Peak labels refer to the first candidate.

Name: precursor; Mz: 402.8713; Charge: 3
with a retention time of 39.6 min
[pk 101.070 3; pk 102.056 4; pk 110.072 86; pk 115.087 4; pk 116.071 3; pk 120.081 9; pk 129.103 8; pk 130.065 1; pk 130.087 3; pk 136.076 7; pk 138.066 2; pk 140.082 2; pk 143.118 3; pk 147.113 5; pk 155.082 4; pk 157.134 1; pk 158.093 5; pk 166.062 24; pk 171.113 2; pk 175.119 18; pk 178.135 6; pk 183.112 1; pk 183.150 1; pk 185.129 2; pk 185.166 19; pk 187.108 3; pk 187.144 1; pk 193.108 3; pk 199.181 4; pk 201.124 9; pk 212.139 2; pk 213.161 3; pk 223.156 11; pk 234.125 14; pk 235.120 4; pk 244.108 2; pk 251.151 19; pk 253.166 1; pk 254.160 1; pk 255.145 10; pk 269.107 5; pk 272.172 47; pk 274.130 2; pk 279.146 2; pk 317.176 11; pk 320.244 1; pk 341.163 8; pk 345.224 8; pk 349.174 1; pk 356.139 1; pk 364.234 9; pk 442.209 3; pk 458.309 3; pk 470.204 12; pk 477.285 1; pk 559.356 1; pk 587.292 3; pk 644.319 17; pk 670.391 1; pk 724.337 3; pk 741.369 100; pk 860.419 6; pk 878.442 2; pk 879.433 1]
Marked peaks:
175.119 y1 +R
345.224 y3 +GL
458.309 y4 +L
559.356 y5 +T
269.107 b2 +HM
356.139 b3 +S
158.093 y1-NH3
670.391 y6-H2O
102.056 immonium E
110.072 immonium H
136.076 immonium Y
Best match: HMSYETLGLR (prob. 99%)
Elemental formula: C52H83N15O16S | Calculated monoisotopic mass: 1205.5863 Da | Error: +4.8 ppm | Backbone bonds with an ion: 6 of 9 | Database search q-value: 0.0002 | Measured neutral mass: 1205.592 Da

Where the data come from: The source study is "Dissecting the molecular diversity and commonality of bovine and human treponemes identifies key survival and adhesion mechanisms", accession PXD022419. Sample details: organism: Treponema sp. T19; material: cell pellet. The proteins were cleaved with trypsin. Instrument = Q Exactive.